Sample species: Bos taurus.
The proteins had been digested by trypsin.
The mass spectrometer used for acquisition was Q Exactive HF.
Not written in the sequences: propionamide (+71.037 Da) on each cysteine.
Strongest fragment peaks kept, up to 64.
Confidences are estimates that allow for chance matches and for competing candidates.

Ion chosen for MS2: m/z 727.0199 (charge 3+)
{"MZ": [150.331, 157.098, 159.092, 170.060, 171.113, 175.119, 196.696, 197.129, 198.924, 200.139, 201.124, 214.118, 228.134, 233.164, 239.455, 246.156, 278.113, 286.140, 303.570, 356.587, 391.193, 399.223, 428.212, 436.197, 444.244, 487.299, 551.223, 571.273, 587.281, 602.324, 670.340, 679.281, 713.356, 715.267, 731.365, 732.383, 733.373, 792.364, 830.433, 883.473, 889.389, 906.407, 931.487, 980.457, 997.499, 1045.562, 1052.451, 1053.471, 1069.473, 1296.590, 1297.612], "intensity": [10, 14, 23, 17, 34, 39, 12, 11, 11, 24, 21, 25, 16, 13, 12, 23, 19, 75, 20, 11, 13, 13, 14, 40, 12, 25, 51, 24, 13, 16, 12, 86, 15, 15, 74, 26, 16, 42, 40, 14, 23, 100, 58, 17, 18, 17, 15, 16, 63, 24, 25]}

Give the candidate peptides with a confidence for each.
VADLGDVNVNLYNLQDSCR
Assignment confidence: 0.99

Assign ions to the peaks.
175.119: y1, 436.197: y3, 551.223: y4, 679.281: y5, 792.364: y6, 906.407: y7, 1069.473: y8, 1296.590: y10, 171.113: b2, 286.140: b3, 399.223: b4, 571.273: b6, 670.340: b7, 997.499: b10, 889.389: y7-17, 1052.451: y8-17, 980.457: b10-17, 200.139: NL-28 internal, 214.118: VN internal, 228.134: NL internal, 278.113: YN internal, 428.212: DVNV internal

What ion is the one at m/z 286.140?
The ion b3 accounts for m/z 286.140: the first 3 residues (VAD), charge 1+.

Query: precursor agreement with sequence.
The expected m/z is 727.0198, making the error +0.2 ppm.

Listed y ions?
y1, y3, y4, y5, y6, y7, y8 and y10.

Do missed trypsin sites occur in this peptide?
It has none.